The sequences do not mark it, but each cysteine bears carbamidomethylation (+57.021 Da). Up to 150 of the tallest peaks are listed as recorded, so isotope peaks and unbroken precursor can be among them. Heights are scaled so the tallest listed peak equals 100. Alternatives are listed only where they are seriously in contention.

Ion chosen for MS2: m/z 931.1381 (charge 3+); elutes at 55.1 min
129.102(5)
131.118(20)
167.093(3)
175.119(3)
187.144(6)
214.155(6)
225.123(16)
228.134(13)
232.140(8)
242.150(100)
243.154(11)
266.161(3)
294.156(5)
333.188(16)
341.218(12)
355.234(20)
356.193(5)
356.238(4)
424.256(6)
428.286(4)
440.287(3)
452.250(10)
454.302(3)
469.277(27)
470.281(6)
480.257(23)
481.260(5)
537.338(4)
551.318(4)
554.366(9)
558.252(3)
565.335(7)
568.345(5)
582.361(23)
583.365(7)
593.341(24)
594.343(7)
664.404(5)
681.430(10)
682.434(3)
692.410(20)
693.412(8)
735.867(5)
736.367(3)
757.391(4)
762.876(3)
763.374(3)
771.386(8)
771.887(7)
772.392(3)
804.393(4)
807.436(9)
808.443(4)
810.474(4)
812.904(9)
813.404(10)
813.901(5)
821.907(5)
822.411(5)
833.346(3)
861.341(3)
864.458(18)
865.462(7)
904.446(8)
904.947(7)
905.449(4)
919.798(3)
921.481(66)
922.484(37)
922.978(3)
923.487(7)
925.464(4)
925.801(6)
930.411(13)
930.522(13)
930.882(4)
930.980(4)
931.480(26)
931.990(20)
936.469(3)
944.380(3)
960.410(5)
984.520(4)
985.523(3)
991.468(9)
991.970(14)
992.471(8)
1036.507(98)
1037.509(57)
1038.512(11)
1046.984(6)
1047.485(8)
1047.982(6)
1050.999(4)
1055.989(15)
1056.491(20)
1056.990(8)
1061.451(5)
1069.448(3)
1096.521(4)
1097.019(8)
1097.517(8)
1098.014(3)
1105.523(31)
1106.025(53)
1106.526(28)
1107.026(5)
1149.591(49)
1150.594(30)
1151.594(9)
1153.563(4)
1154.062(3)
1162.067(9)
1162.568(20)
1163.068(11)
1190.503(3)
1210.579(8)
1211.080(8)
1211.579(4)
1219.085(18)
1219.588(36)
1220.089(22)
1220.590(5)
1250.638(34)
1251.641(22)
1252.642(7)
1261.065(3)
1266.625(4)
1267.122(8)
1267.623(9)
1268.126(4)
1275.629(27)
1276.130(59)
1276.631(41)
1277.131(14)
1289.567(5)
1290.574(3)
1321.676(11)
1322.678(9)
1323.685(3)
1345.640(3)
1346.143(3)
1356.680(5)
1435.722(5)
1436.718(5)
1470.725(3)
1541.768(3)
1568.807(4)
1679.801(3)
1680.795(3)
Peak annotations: 175.119 y1, 214.155 a2, 225.123 b2-17, 228.134 int. LN, 232.140 y2, 242.150 b2, 243.154 b2+i, 333.188 y3, 341.218 int. LNI, 355.234 b3, 356.193 int. QLN, 356.238 b3+i, 440.287 int. LNIV, 452.250 b4-17, 469.277 b4, 470.281 b4+i, 480.257 y4, 481.260 y4+i, 554.366 a5, 565.335 b5-17, 582.361 b5, 583.365 b5+i, 593.341 y5, 594.343 y5+i, 664.404 b6-17, 681.430 b6, 682.434 b6+i, 692.410 y6, 693.412 y6+i, 735.867 b12(2+), 736.367 b12(2+)+i, 762.876 b13-17(2+), 763.374 b13-17(2+)+i, 771.386 b13(2+), 771.887 b13(2+)+i, 772.392 b13(2+)+2i, 807.436 y7, 808.443 y7+i, 810.474 b7, 812.904 b14-18(2+), 813.404 b14-17(2+), 813.901 b14-17(2+)+i, 821.907 b14(2+), 822.411 b14(2+)+i, 864.458 y8, 865.462 y8+i, 904.446 y9-17, 905.449 y9-17+i, 921.481 y9, 922.484 y9+i, 923.487 y9+2i, 925.464 prec-17(3+), 925.801 prec-17(3+)+i, 991.468 y18(2+), 991.970 y18(2+)+i, 992.471 y18(2+)+2i, 1036.507 y10, 1037.509 y10+i, 1038.512 y10+2i, 1046.984 y19-18(2+), 1047.485 y19-18(2+)+i, 1047.982 y19-18(2+)+2i, 1055.989 y19(2+), 1056.491 y19(2+)+i, 1056.990 y19(2+)+2i, 1096.521 y20-18(2+), 1097.019 y20-17(2+), 1097.517 y20-17(2+)+i, 1098.014 y20-17(2+)+2i, 1105.523 y20(2+), 1106.025 y20(2+)+i, 1106.526 y20(2+)+2i, 1107.026 y20(2+)+3i, 1149.591 y11, 1150.594 y11+i, 1151.594 y11+2i, 1153.563 y21-17(2+), 1154.062 y21-17(2+)+i, 1162.067 y21(2+), 1162.568 y21(2+)+i, 1163.068 y21(2+)+2i, 1210.579 y22-17(2+), 1211.080 y22-17(2+)+i, 1211.579 y22-17(2+)+2i, 1219.085 y22(2+), 1219.588 y22(2+)+i, 1220.089 y22(2+)+2i, 1220.590 y22(2+)+3i, 1250.638 y12, 1251.641 y12+i, 1252.642 y12+2i, 1266.625 y23-18(2+), 1267.122 y23-17(2+), 1267.623 y23-17(2+)+i, 1268.126 y23-17(2+)+2i, 1275.629 y23(2+), 1276.130 y23(2+)+i, 1276.631 y23(2+)+2i, 1277.131 y23(2+)+3i, 1321.676 y13, 1322.678 y13+i, 1323.685 y13+2i, 1356.680 b11, 1435.722 y14, 1436.718 y14+i, 1470.725 b12, 1541.768 b13, 1679.801 y16, 1680.795 y16+i
Assignment: LQLNIVEMK[Carbamyl]DENATLDGGDVLFTGR
Posterior probability: 0.99
Mods: carbamylation on K9
Precursor mass error: +2.4 ppm
Cleavages seen: 21 of 24
Taxon: Homo sapiens
Neutral mass: 2790.392 Da

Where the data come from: The sample was obtained from Homo sapiens. Sample conditions: clinical group: histologically normal; time: fetal; material: testis; extract: SDS-PAGE gel protein fractionation; method: gel fractionation, LTQ Orbitrap Velos; fraction: 15. Proteolysis was carried out with trypsin. The method of fragmentation was HCD.